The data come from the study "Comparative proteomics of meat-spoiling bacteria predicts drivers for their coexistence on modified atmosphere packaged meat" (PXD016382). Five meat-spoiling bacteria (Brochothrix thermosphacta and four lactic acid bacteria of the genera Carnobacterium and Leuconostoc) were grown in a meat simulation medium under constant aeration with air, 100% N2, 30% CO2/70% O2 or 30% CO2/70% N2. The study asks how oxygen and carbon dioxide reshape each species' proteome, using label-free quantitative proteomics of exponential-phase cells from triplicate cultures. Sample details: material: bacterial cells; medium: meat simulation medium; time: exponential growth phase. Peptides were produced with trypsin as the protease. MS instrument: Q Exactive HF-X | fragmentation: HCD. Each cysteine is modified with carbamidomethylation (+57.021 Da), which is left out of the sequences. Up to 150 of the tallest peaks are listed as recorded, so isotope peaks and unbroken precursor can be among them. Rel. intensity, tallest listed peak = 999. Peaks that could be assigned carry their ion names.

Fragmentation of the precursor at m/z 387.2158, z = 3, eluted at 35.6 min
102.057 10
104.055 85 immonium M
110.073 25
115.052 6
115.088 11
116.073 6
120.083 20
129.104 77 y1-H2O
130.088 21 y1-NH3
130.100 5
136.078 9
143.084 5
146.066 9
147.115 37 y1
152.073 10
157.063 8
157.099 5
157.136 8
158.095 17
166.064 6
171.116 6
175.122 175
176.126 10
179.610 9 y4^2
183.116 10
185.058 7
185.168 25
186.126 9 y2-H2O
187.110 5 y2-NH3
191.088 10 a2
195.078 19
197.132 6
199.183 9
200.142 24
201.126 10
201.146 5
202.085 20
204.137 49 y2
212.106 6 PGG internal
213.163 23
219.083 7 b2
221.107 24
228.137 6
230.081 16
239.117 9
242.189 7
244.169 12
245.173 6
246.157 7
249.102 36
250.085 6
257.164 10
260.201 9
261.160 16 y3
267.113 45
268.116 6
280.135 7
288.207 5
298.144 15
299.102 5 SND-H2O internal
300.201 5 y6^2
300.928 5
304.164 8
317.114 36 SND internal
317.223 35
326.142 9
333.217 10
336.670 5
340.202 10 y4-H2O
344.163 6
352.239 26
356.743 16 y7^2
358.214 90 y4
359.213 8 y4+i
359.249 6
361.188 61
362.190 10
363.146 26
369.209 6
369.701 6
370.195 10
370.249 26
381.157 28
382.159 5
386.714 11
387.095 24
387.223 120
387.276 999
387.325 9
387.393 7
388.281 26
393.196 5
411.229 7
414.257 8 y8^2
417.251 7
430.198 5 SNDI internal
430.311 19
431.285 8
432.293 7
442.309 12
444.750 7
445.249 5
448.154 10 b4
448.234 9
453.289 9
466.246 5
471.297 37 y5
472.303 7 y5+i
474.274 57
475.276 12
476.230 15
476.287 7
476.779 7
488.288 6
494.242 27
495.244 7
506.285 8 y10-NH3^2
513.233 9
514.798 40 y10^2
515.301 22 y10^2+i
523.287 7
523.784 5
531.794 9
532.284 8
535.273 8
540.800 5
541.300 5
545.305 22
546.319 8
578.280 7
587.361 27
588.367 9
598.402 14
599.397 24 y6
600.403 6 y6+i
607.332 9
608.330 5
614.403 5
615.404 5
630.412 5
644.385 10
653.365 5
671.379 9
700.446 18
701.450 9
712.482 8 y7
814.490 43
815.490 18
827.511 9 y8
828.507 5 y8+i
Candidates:
1. MSNDIKLPGGK 99%
Mods: none
Formula: C49H86N14O16S
Theoretical neutral mass: 1158.6067 Da
Precursor error: +16.3 ppm
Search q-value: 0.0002
Measured neutral mass: 1158.626 Da
Stretches of unproven order: none